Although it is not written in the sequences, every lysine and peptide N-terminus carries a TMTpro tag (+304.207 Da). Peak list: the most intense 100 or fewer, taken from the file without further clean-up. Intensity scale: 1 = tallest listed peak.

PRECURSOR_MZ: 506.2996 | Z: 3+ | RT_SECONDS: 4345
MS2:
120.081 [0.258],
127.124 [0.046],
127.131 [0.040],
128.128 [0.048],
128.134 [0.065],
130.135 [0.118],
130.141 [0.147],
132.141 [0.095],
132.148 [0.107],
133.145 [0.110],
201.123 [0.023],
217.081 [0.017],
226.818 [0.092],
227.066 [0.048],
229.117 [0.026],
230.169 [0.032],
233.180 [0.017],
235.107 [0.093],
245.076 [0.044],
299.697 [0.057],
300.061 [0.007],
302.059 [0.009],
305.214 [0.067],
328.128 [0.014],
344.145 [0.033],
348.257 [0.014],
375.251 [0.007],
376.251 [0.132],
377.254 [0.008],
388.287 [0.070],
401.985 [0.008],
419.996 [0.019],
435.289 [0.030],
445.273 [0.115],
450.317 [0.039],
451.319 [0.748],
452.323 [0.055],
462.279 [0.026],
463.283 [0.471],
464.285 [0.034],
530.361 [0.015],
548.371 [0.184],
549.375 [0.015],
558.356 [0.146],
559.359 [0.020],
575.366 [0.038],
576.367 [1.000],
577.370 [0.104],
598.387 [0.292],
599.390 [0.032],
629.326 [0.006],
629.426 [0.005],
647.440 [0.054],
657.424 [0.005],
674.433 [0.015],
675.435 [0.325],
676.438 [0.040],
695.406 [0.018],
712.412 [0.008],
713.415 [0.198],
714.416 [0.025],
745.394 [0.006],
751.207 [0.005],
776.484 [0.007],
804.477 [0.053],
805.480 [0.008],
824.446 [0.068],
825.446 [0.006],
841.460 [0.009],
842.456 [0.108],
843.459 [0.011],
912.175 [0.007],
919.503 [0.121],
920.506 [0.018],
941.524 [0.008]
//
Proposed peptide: ASLVEDFK - 99%
Chemical formula: C57[13C]14H115N11[15N]4O20 | Precursor error: -1.6 ppm | Share of listed intensity explained: 91% | Bonds covered: 7 of 7 | Source protein: Trigger factor (tig, Q6MH01) | Protein positions: 313-320 | Taxon: Bdellovibrio bacteriovorus | Order not fixed by the main ion series: none
Ions assigned:
b3 576.367
y1 451.319
b2 463.283
b4 675.435
y2 598.387
Imm-F 120.081
y3 713.415
a3 548.371
reporter ion 130.141
b3-H2O 558.356
b1 376.251
b6 919.503
reporter ion 130.135
b2-H2O 445.273
reporter ion 133.145
y4 842.456
reporter ion 132.148
b3 iso1 577.370
reporter ion 132.141
y4-H2O 824.446
whole tag 305.214
reporter ion 128.134
y2²⁺ 299.697
y1 iso1 452.323
a4 647.440
b5 804.477
reporter ion 128.128
int ED-H2O 227.066
reporter ion 127.124
int ED 245.076
reporter ion 127.131
b4 iso1 676.438
b2 iso1 464.285
int VED 344.145
y2 iso1 599.390
a2 435.289
int VE 229.117
y3 iso1 714.416
int SL 201.123
b3-H2O iso1 559.359
y3-H2O 695.406
b6 iso1 920.506
int ED-CO 217.081
a3 iso1 549.375
a1 348.257
y4 iso1 843.459
b5 iso1 805.480
y5 941.524
b1 iso1 377.254
a5 776.484
y4-H2O iso1 825.446
b4-H2O 657.424

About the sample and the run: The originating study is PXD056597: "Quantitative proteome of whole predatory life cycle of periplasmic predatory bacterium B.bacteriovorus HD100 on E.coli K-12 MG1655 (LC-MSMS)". Species of origin: Bdellovibrio bacteriovorus HD100. The sample: strain: HD100 and K-12 MG1655; material: cell pellet; genotype: wild type; medium: Ca/HEPES buffer. Digestion of the proteins employed trypsin. MS used: Orbitrap Fusion Lumos.